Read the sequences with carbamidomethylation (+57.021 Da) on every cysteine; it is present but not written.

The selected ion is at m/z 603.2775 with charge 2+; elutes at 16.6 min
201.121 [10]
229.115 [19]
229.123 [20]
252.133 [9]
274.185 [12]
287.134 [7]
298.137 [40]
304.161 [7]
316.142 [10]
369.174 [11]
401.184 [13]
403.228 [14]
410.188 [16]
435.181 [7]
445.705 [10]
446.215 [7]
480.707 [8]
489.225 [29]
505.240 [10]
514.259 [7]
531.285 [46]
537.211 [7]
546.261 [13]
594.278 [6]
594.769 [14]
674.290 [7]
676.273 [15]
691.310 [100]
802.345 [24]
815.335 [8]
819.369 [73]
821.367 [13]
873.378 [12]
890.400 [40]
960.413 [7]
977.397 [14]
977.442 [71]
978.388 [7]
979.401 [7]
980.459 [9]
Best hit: N[Deamidated]LSAQCQEVR (confident)
PTMs: deamidation on N1; Theoretical neutral mass: 1204.5506 Da; Share of listed intensity explained: 80%; Protein's organism: Rattus norvegicus; Precursor neutral mass: 1204.540 Da; Order taken from the database: N1-L2, V9-R10
Fragment matches: a2 201.121; b2 229.115; y2 274.185; internal SAQ 287.134; b3-H2O 298.137; b3 316.142; b4-H2O 369.174; y6-H2O^2 401.184; y3 403.228; y6^2 410.188; y7^2 445.705; y8-NH3^2 480.707; y8^2 489.225; y4-NH3 514.259; y4 531.285; p-H2O^2 594.278; p-NH3^2 594.769; y5-NH3 674.290; y5 691.310; y6-NH3 802.345; y6 819.369; y7-NH3 873.378; y7 890.400; y8-NH3 960.413; y8 977.442

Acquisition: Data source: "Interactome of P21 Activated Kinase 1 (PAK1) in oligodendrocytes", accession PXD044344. The sample comes from Rattus norvegicus. The digest was prepared with trypsin. MS used: timsTOF Pro.